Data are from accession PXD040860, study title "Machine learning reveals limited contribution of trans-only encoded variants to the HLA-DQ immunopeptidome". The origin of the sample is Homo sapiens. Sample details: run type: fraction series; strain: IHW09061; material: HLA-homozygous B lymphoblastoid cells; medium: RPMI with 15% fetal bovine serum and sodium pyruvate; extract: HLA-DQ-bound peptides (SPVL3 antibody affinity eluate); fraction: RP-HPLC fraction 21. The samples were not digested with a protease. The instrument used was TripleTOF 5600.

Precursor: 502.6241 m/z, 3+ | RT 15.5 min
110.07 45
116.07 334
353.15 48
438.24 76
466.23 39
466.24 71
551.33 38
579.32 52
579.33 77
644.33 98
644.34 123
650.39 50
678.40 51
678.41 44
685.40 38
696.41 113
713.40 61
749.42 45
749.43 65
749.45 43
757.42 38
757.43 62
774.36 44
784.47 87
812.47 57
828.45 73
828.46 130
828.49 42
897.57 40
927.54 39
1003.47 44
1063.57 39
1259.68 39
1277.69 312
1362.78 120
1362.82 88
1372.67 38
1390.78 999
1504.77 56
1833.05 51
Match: ITNHLVAIDRSGLP
Reliability: 99%
Mods: none
Chemical formula: C66H112N20O20
Explained intensity: 68%
From protein: Macrophage-expressed gene 1 protein (MPEG1, Q2M385)
Protein positions: 296-309
Taxon: Homo sapiens
Order not shown by the fragments: I1-H4, D9-G12
Peak annotations: 116.07 -> y1; 644.34 -> y6; 757.42 -> y7; 828.46 -> y8; 927.54 -> y9; 466.24 -> b4; 579.33 -> b5; 678.40 -> b6; 749.43 -> b7; 1277.69 -> b12; 1390.78 -> b13; 1259.68 -> b12-H2O; 438.24 -> a4; 551.33 -> a5; 650.39 -> a6; 1362.78 -> a13; 353.15 -> internal-TNH; 110.07 -> immonium H